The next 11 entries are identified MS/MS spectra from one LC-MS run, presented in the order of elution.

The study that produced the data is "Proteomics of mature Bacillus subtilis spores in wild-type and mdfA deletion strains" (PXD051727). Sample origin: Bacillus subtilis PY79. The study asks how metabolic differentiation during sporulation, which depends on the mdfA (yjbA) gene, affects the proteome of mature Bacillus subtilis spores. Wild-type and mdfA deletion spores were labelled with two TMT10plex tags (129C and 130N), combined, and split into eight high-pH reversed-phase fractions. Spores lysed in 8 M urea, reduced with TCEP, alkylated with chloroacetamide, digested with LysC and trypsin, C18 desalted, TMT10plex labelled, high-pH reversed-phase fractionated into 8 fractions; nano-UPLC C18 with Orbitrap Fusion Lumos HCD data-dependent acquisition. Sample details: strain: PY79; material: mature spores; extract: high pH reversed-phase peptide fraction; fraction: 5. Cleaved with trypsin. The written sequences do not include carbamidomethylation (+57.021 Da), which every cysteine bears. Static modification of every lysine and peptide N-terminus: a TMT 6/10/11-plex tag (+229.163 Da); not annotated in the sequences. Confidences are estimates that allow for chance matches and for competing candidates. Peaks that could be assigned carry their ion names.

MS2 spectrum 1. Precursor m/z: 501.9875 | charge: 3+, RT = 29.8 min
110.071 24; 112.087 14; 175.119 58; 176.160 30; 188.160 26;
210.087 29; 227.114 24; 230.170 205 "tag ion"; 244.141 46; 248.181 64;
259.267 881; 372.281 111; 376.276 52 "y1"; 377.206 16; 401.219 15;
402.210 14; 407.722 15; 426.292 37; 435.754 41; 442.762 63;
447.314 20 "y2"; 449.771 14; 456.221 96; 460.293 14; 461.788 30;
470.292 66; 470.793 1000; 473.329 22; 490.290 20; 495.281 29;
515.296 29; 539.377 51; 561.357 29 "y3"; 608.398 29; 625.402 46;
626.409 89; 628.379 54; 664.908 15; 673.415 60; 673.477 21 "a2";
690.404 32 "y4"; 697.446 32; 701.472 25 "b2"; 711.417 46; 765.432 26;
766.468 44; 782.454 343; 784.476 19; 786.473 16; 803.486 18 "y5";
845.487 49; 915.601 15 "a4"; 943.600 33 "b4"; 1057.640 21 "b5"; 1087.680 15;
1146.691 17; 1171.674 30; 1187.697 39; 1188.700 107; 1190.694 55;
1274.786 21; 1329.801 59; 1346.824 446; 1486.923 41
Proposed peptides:
1) NKLENAK (high)

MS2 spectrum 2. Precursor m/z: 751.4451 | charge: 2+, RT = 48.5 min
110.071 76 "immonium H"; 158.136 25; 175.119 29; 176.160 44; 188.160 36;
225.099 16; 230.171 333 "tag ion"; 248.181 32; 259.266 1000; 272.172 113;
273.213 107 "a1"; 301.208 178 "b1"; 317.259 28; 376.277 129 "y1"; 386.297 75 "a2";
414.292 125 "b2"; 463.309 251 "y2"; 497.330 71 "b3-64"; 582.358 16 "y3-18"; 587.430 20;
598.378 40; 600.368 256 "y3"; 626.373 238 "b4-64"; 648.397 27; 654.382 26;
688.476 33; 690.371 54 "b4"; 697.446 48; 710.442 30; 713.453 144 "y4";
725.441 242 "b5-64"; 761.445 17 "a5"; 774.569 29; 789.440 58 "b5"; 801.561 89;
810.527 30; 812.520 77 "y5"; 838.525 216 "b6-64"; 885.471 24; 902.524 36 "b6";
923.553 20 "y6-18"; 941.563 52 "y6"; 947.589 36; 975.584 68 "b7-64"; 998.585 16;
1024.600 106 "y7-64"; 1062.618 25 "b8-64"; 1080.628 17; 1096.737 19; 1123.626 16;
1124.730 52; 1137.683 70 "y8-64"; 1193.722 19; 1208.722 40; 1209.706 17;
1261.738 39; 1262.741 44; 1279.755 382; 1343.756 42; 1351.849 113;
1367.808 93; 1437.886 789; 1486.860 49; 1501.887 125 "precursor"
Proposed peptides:
1) ALM[+15.9949]EVLHSK (very high)

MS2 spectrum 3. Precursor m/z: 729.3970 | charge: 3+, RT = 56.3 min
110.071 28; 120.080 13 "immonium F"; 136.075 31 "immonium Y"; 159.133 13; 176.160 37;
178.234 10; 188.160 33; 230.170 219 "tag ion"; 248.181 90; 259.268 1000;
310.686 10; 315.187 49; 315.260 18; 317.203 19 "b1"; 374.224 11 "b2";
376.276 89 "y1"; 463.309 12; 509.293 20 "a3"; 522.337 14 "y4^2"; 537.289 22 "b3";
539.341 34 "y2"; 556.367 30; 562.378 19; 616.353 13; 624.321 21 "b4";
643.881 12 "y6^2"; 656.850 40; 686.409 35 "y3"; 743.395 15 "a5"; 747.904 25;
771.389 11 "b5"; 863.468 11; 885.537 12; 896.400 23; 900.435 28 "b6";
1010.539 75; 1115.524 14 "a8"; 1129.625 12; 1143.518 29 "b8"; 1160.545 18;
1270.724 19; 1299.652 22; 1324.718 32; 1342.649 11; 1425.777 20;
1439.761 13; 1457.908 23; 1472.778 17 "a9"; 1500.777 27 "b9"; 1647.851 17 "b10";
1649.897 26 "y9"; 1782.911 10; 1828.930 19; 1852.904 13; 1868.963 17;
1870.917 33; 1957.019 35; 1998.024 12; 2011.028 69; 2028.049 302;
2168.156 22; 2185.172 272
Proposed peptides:
1) SGYSFENEKFYK (high)

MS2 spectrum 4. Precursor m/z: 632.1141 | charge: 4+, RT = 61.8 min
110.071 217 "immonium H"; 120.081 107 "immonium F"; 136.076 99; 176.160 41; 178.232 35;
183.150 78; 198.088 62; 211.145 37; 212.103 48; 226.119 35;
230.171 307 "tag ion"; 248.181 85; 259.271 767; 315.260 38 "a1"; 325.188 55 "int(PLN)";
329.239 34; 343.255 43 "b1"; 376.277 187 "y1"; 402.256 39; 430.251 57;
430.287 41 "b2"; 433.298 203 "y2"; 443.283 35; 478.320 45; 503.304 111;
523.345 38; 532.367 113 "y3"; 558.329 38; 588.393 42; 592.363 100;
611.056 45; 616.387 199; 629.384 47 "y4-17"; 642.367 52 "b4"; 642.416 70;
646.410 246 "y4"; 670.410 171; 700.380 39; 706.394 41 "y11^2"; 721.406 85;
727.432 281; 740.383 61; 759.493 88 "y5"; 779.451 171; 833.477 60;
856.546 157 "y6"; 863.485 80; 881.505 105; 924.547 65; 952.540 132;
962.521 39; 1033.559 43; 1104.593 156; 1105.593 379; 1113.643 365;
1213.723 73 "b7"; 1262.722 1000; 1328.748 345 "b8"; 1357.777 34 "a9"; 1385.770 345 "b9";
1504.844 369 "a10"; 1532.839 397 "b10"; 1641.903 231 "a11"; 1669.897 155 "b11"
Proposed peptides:
1) ISPDKDVDGFHPLNVGK (very high)

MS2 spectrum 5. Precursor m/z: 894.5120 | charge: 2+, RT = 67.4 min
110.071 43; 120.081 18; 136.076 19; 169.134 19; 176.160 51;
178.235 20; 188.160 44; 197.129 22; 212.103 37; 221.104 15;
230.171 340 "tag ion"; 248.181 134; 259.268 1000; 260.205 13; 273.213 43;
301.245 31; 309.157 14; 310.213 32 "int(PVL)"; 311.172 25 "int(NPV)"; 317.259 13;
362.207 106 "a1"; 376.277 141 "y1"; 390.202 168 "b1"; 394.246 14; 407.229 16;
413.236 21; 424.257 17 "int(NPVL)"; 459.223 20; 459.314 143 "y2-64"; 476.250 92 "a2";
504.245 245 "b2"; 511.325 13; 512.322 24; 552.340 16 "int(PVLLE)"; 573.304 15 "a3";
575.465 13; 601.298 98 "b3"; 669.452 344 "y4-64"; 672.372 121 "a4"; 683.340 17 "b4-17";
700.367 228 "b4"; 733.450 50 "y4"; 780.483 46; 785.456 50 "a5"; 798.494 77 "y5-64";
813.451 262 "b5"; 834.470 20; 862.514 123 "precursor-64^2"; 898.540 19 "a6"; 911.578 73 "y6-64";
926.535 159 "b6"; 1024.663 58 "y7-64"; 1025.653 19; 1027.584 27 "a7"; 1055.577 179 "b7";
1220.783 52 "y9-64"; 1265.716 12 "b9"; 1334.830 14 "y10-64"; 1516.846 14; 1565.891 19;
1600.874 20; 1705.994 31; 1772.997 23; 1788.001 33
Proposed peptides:
1) CNPVLLEPIM[+15.9949]K (very high)

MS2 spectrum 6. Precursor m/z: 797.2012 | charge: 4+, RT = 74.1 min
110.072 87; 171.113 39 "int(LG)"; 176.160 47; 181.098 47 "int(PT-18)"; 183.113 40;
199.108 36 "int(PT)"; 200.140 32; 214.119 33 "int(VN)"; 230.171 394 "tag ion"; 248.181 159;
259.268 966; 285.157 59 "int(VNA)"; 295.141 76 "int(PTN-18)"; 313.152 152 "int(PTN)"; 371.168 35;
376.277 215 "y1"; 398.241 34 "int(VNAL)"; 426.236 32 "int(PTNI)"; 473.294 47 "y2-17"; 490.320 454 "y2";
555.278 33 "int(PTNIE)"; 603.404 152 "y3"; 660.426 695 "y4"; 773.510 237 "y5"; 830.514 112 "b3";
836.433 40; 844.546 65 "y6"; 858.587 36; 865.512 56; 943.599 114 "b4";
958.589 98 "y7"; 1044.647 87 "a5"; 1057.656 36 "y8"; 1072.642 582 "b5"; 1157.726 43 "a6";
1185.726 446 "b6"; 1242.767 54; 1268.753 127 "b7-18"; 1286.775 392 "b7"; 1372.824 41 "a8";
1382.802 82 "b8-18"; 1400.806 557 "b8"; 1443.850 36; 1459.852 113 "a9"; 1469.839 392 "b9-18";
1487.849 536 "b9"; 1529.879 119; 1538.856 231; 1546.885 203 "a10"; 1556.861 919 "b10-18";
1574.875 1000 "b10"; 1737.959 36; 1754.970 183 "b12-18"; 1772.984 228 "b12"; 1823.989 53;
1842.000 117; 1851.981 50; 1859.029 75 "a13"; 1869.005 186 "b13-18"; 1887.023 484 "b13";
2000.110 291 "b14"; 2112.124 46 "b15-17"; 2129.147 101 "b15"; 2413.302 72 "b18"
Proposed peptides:
1) NKELEITNSSPTNIEVNALGINK (high)

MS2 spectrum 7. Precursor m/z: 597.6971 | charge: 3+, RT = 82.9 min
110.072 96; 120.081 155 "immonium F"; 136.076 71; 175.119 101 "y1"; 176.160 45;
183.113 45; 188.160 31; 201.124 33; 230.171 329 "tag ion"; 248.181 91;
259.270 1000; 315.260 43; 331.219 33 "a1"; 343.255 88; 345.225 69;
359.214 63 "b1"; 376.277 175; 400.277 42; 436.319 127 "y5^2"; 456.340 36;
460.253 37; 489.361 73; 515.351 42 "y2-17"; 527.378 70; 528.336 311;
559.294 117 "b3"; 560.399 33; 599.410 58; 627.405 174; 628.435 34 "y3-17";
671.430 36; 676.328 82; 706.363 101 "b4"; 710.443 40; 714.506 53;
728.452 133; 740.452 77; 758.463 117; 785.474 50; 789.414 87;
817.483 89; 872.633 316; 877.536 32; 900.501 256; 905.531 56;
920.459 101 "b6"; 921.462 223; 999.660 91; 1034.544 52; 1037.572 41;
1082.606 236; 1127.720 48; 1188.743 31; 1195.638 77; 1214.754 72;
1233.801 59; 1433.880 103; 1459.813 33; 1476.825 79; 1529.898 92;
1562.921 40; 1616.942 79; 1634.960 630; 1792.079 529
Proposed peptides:
1) EAEFVDLLIKR (high)

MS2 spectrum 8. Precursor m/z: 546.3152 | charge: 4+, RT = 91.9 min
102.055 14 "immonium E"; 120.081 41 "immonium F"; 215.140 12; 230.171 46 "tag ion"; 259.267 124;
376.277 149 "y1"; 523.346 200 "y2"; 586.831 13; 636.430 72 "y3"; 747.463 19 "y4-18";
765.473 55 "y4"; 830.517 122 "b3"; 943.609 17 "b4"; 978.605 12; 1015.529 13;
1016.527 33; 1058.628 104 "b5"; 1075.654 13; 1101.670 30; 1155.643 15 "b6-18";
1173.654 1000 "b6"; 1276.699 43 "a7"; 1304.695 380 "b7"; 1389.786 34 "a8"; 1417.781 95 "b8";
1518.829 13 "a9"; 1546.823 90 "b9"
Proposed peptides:
1) KQDIDDMIELFK (very high)

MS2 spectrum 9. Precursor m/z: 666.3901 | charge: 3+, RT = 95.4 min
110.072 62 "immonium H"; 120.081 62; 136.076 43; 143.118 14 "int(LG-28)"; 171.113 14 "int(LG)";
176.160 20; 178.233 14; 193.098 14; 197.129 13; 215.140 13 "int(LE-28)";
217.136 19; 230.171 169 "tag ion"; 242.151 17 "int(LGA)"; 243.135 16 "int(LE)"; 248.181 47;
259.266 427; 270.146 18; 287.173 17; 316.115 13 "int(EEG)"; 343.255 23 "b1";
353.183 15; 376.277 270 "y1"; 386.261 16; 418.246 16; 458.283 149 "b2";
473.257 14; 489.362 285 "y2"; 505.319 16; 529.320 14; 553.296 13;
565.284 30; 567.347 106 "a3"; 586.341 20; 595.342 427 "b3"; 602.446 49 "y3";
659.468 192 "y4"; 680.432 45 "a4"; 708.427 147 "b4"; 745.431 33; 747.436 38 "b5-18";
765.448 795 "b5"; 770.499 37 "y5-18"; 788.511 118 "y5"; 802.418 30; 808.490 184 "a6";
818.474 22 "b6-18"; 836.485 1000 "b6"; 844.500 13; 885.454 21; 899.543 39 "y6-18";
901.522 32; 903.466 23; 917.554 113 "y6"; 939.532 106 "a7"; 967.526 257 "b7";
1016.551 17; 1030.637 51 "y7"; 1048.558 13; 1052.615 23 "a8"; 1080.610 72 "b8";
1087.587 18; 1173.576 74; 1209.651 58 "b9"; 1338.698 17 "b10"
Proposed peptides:
1) LDHLGAMLEEGILK (very high)

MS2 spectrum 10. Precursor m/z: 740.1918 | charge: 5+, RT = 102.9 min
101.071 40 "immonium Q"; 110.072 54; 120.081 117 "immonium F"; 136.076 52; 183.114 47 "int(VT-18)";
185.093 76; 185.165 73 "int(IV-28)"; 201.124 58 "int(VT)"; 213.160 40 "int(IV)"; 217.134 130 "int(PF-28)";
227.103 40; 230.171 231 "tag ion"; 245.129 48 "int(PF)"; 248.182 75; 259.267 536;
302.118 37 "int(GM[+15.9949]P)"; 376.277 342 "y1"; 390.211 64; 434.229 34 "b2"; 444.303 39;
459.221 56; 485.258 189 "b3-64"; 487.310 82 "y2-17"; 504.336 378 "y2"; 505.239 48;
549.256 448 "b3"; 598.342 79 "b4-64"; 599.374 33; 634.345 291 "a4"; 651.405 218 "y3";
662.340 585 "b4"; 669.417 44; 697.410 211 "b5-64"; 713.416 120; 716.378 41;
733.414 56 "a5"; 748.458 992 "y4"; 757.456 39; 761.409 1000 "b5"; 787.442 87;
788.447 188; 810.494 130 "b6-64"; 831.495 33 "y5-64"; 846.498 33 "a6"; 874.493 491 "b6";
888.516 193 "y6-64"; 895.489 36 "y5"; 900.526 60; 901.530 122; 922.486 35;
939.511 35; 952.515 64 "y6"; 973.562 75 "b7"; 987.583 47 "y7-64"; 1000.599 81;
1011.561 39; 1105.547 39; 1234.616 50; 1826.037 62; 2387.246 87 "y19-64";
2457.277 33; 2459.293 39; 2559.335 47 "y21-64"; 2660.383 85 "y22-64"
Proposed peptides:
1) GM[+15.9949]DIVIVTTANTDEEARELLTQVGM[+15.9949]PFQK (high)

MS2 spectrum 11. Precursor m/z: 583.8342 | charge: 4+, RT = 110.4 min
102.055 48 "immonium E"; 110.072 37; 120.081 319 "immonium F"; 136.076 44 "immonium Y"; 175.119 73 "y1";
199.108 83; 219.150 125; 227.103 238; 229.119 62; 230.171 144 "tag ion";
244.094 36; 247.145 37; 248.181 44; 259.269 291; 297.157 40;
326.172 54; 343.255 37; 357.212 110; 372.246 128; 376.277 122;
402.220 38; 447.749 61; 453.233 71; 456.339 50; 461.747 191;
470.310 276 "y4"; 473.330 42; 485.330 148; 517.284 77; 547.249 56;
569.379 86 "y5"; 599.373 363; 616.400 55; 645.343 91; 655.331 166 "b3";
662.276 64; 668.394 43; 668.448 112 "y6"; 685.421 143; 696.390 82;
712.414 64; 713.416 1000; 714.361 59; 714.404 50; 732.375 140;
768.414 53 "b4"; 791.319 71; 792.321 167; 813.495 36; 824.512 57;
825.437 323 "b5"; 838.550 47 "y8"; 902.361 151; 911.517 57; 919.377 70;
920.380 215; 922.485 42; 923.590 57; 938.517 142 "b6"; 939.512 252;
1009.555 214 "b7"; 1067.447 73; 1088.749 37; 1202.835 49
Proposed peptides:
1) FYDIGIAVAADEGLVVPVVR (very high)